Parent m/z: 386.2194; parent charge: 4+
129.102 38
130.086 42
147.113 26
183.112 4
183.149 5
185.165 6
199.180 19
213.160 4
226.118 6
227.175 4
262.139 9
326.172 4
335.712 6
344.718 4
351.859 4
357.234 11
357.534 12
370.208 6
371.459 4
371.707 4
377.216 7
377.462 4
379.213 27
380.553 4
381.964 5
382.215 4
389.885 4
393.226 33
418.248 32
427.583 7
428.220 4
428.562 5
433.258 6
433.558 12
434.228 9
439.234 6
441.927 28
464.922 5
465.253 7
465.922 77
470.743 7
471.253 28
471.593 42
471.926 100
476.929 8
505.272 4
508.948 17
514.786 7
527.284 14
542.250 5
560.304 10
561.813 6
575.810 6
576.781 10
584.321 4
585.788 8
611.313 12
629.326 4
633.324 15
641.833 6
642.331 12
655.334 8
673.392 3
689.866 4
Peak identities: 147.113 y1 +K; 262.139 y2 +D; 379.213 y6++; 439.234 y10+++; 476.929 y11+++ +L; 227.175 b2 +LL; 335.712 b5++ +MRR; 393.226 b6++ +D; 357.534 b8+++ +ER; 584.321 b9++ +P; 389.885 b9+++; 427.583 b10+++ +I; 465.922 b11+++ +D; 129.102 y1-H2O; 130.086 y1-NH3; 370.208 y6-H2O++; 527.284 b8-NH3++; 575.810 b9-NH3++; 689.866 b11-NH3++; 199.180 a2; 381.964 parent-NH3++++; 326.172 int. PID; 382.215 parent-NH3++++ 13C
Best candidate: LLMRRDERPIDK
Confidence in the match: 99%
Molecular formula: C65H116N22O19S
From protein: Venom dipeptidyl peptidase 4 (LOC113501552, A0A7E5WD01)
Neutral mass: 1540.848 Da
Order not shown by the fragments: M3-R5, E7-R8

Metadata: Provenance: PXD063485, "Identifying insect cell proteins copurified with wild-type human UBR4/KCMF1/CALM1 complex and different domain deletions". The analysed material came from Trichoplusia ni. Conditions of this sample: strain: High Five cells; material: purified recombinant human UBR4/KCMF1/CALM1 complex with copurified insect proteins; extract: HisTrap affinity and size-exclusion purification. Protease used: trypsin. Spectra from Orbitrap Exploris 480, fragmentation method HCD.